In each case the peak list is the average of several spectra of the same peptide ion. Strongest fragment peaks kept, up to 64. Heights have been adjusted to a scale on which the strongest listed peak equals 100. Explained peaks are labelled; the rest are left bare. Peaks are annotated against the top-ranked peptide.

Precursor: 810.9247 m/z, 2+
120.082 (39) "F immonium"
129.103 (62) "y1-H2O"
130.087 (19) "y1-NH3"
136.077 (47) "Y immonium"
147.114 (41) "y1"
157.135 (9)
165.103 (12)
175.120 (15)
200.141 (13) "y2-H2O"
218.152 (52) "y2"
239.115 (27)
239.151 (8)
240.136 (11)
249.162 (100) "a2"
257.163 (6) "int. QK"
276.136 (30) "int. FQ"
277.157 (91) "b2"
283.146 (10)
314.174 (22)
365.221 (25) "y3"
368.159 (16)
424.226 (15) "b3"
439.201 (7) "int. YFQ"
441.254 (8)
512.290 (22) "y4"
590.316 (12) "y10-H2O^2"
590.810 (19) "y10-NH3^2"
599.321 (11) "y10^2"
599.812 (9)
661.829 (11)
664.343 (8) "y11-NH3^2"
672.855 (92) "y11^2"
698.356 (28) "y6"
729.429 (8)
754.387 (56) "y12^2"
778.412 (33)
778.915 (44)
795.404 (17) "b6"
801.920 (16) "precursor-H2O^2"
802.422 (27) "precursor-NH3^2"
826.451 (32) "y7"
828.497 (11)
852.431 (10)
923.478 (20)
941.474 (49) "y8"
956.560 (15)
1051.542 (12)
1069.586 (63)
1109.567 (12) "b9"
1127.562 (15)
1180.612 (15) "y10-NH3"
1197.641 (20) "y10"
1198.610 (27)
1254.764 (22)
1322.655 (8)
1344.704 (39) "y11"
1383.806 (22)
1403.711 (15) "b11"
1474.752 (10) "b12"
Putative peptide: IYFQKDKGEFFAK
Certainty: 0.99
Mods: none
Monoisotopic mass: 1619.8348 Da
Matched intensity: 69%
From protein: UPF0325 protein YaeH (yaeH, P62768)
Species: Escherichia coli
Residues the ladder does not order: Q4-K5, G8-E9

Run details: The biological source of the sample is Escherichia coli. Which fragmentation method? HCD.